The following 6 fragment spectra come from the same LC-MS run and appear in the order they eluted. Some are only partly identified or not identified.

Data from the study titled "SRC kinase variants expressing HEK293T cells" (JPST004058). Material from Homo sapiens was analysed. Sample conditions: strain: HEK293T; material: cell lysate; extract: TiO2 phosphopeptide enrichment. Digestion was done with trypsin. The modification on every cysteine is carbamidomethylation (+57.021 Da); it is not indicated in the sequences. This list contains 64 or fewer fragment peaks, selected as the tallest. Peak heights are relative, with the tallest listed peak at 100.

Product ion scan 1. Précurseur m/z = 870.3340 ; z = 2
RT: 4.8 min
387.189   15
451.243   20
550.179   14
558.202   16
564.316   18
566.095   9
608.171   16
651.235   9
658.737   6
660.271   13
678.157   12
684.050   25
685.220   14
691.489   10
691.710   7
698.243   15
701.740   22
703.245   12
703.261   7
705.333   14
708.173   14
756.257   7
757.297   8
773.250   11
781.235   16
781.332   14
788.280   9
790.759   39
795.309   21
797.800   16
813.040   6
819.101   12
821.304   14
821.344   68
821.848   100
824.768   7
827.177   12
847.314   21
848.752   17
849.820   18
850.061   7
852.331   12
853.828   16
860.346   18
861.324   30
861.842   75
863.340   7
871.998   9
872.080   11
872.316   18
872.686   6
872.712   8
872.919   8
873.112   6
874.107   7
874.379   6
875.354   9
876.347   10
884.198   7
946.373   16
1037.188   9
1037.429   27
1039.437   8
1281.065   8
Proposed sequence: KTDY[Phospho]DTREYSSS[Phospho]K (very low); else KTDY[Phospho]DTREYS[Phospho]SSK (very low); else KTDY[Phospho]DT[Phospho]REYSSSK (very low); else KTDY[Phospho]DTREYSS[Phospho]SK (very low)
Protein's organism: Homo sapiens
Explained peaks for the leading candidate:
y5 651.235
b5-H2O 685.220
y10(2+) 698.243
b5 703.245
y12-H3PO4(2+) 757.297
b12-H2O(2+) 788.280
precursor-H3PO4(2+) 821.344
precursor-H3PO4(2+)+i 821.848
precursor-H2O(2+) 861.324
y8 1037.429

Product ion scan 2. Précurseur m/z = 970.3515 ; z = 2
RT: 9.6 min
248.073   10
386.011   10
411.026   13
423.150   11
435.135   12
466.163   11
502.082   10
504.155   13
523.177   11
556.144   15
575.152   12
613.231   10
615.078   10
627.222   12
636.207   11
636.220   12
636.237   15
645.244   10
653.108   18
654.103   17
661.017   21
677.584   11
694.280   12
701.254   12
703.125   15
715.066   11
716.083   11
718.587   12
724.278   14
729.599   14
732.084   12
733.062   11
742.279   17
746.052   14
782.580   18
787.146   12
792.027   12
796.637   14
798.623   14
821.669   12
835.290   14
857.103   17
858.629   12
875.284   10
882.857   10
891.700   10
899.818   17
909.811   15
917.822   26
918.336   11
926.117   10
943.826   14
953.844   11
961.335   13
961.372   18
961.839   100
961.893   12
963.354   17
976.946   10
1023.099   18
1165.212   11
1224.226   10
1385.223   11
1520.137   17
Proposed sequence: EAEEGEDDRDSANGEDDS (low)
Explained peaks:
y5-H2O 504.155
b6-H2O 627.222
y6 636.207
b6 645.244
b13-NH3(2+) 701.254
b8 875.284
b17(2+) 917.822
precursor-H2O(2+) 961.335
precursor-NH3(2+) 961.839

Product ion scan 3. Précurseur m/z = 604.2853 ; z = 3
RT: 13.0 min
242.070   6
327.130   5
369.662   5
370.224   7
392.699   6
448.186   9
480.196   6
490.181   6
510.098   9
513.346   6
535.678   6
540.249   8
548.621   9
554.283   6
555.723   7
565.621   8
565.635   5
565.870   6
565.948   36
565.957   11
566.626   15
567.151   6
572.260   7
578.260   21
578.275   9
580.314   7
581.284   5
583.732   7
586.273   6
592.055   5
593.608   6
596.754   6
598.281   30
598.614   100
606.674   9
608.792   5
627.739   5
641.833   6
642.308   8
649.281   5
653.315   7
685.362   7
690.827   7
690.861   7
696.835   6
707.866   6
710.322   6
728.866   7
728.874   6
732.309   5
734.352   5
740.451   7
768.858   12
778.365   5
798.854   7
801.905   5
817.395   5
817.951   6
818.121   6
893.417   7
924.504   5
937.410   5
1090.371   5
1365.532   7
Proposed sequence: QQSSSSKGDS[Phospho]PELKPR (low); else QQSSSS[Phospho]KGDSPELKPR (very low); else QQSSS[Phospho]SKGDSPELKPR (very low)
Protein's organism: Homo sapiens
Explained peaks for the leading candidate:
b3-NH3 327.130
y6(2+) 370.224
y4 513.346
precursor-H2O(3+) 598.281
precursor-NH3(3+) 598.614
y12-H3PO4(2+) 641.833
y13-H3PO4(2+) 685.362
y12(2+) 690.827
y14-H3PO4(2+) 728.874
y13(2+) 734.352
y14-H2O(2+) 768.858

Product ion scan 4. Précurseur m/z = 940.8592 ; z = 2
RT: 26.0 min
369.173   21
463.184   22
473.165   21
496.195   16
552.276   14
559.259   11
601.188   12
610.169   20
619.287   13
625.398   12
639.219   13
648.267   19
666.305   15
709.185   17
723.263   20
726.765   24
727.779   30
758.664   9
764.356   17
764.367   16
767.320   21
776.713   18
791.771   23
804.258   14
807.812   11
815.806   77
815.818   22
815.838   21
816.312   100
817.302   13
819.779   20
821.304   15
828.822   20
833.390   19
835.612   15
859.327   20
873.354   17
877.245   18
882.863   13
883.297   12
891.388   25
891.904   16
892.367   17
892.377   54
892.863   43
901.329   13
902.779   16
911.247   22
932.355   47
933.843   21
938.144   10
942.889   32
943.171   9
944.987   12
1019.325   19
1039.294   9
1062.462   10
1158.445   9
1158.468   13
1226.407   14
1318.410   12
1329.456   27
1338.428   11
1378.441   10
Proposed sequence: YSPDEMNNS[Phospho]PNFEEK (fairly high)
Protein's organism: Homo sapiens; Order not fixed by the main ion series: P3-D4, E5-M6, N7-P10, F12-K15
Explained peaks:
b4 463.184
y4 552.276
y5 666.305
b6 723.263
y13(2+) 815.806
y13(2+)+i 816.312
y14(2+) 859.327
precursor-NH3(2+) 932.355
y9 1158.445
b11 1329.456

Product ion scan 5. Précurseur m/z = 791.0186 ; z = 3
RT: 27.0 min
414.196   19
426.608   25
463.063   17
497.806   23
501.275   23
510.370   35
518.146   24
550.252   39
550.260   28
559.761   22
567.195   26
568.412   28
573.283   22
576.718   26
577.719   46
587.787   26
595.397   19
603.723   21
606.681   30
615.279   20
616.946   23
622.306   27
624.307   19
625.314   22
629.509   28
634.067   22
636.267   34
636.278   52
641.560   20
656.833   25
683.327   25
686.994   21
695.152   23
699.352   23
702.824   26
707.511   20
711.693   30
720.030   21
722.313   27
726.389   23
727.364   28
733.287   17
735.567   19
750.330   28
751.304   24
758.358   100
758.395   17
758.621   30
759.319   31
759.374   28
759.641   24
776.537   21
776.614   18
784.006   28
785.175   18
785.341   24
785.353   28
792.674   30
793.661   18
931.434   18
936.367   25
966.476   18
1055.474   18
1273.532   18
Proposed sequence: KSES[Phospho]PFRETEPLVS[Phospho]PHQDK (low); else KS[Phospho]ESPFRETEPLVS[Phospho]PHQDK (very low); else KSESPFRET[Phospho]EPLVS[Phospho]PHQDK (very low)
Protein's organism: Homo sapiens
Explained peaks for the leading candidate:
b4-H3PO4 414.196
y10(2+) 615.279
y5 624.307
b10(2+) 636.267
precursor-H3PO4(3+) 758.358
y13-H3PO4(2+) 759.374
precursor-NH3(3+) 785.341
b17(2+) 1055.474

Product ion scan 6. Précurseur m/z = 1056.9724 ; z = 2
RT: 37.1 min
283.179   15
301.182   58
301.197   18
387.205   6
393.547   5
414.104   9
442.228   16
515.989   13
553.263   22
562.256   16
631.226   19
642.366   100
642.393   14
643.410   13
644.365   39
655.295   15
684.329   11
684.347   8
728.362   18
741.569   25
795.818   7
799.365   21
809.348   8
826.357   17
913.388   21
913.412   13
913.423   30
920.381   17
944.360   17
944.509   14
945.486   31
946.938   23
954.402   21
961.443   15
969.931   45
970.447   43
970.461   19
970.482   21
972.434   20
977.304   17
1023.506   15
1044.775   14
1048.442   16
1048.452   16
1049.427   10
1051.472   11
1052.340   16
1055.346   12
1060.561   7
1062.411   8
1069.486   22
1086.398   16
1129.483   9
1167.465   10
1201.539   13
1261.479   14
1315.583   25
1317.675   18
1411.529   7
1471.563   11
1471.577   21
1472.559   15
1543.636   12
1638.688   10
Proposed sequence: SSPLGQNDNSEY[Phospho]VPMLPGK (high)
Protein's organism: Homo sapiens; Order not fixed by the main ion series: P3-G5, S10-E11, Y12-V13, P14-L16, P17-K19
Explained peaks:
y3-H2O 283.179
y3 301.182
b5 442.228
b6-NH3 553.263
y6 642.366
b7 684.329
b8 799.365
b9 913.412
y17-NH3(2+) 961.443
y17(2+) 969.931
precursor-NH3(2+) 1048.452
b11 1129.483
b13 1471.577
y13 1543.636